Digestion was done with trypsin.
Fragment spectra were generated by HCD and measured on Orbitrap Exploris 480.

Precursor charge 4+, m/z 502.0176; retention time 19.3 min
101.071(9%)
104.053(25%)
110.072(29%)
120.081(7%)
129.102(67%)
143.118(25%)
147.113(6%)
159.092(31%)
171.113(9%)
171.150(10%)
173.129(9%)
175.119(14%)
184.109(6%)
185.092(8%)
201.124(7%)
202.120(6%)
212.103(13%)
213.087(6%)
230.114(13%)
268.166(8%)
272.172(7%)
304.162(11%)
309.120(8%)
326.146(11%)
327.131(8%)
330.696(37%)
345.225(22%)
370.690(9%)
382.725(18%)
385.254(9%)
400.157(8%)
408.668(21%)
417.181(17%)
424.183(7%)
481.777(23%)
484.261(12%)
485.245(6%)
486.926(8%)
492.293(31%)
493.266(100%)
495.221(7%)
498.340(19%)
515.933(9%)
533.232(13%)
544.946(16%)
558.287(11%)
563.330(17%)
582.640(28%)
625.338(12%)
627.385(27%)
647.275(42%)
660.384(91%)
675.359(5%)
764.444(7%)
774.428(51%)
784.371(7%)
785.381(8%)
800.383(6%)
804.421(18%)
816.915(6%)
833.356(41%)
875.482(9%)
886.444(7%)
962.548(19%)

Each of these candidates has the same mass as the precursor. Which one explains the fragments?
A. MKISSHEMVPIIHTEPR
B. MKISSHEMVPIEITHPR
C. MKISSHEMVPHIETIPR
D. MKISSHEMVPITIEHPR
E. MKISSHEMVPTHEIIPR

Choice E (MKISSHEMVPTHEIIPR).

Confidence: 0.99
Fragment ions:
104.05 → imm. M
110.07 → imm. H
175.12 → y1
272.17 → y2
382.73 → y6++
385.25 → y3
481.78 → y8++
486.93 → y12+++
498.34 → y4
515.93 → y13+++
544.95 → y14+++
582.64 → y15+++
625.34 → y16+++
627.39 → y5
764.44 → y6
816.92 → y14++
962.55 → y8
Apparently also in the isolation window: QTNPAFGIR [z=2] - b2 230.11, y3 345.23, y4 492.29, y5 563.33, y6 660.38, y7 774.43, y8 875.48